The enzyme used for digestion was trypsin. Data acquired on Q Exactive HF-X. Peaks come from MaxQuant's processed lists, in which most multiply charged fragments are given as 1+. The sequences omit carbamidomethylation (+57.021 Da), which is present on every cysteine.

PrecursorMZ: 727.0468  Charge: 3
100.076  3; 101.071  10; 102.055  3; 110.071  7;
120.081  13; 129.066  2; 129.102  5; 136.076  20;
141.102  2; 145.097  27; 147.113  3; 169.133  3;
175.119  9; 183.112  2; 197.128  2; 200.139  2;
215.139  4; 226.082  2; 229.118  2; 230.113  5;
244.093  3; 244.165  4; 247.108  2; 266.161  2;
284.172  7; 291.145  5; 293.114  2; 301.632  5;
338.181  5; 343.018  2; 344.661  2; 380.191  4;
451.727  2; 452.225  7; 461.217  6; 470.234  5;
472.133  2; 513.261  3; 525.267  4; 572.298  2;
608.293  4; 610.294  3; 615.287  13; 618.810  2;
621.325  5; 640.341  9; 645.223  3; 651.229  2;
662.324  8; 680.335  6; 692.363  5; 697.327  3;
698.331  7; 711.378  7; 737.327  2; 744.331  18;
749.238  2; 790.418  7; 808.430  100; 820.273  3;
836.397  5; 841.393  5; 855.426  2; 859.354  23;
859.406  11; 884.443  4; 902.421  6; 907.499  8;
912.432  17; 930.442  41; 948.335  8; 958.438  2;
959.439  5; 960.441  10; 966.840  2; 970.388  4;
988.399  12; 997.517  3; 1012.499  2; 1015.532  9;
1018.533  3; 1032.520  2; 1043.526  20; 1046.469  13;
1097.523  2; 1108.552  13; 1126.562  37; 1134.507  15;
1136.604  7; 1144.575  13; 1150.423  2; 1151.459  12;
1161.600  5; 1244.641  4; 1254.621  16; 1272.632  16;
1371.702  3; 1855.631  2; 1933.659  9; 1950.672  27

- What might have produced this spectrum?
  ELHLDHNALTQVPAGLGEHK, near certain

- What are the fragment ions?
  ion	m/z
Imm-Q	101.071
a1	102.055
Imm-H	110.071
AG internal	129.066
y1-18	129.102
y1	147.113
VP-28 internal	169.133
VP internal	197.128
a2	215.139
LD internal	229.118
TQ internal	230.113
y2-18	266.161
y2	284.172
b3	380.191
y4-18	452.225
y4	470.234
b9-18^2	513.261
PAGLGE internal	525.267
y6	640.341
y7	711.378
y8-18	790.418
y8	808.430
b7-18	841.393
b7	859.406
y9	907.499
b8-18	912.432
b8	930.442
a9	1015.532
y10-17	1018.533
b9	1043.526
b10-18	1126.562
y11	1136.604
b10	1144.575
a11	1244.641
b11-18	1254.621
b11	1272.632
b12	1371.702